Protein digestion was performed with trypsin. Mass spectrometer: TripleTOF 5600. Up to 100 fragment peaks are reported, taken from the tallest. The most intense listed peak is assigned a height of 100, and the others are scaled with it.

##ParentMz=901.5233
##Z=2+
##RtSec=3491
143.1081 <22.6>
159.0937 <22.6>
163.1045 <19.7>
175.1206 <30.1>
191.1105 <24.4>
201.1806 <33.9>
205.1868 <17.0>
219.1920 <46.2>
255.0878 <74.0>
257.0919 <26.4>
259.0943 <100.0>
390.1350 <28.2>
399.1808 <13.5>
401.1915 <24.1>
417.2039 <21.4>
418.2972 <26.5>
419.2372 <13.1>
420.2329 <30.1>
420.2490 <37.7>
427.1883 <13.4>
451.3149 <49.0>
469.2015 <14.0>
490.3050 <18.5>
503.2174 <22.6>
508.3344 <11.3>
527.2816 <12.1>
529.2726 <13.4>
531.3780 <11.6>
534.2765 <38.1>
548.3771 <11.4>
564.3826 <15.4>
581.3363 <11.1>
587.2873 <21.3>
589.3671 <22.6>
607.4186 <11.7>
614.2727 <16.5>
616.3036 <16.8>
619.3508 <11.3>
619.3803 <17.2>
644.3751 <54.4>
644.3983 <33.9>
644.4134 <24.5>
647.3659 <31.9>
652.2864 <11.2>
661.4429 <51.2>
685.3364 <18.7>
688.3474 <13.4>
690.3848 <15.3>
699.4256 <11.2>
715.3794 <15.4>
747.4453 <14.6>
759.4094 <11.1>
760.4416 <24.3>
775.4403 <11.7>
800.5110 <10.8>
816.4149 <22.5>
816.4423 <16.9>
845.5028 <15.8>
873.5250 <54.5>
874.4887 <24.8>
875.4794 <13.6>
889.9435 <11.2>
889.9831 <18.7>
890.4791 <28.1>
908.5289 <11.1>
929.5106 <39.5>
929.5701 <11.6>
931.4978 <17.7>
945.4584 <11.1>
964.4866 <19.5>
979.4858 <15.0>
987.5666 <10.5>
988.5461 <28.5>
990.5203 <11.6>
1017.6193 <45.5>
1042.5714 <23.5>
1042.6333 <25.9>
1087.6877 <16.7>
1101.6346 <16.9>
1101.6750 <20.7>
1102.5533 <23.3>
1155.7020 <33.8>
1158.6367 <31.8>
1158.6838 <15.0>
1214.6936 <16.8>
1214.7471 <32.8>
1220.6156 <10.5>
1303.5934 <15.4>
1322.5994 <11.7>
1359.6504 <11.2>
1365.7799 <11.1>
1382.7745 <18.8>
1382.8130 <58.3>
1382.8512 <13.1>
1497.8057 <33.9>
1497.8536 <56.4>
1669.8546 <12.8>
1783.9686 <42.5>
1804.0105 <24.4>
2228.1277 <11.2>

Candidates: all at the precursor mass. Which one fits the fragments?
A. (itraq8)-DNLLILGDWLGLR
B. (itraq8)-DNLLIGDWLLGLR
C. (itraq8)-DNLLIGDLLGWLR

A

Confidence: very strong, 99%
Marked peaks: 1382.8130 is y12; 873.5250 is b5; 929.5106 is y8; 534.2765 is b2; 644.3983 is y5; 1497.8057 is b11-NH3; 1155.7020 is y10; 647.3659 is b3; 420.2329 is b1; 175.1206 is y1; 760.4416 is b4; 159.0937 is immonium W; 619.3803 is a3; 816.4423 is y7; 1158.6838 is b8; 1365.7799 is y12-NH3; 759.4094 is y6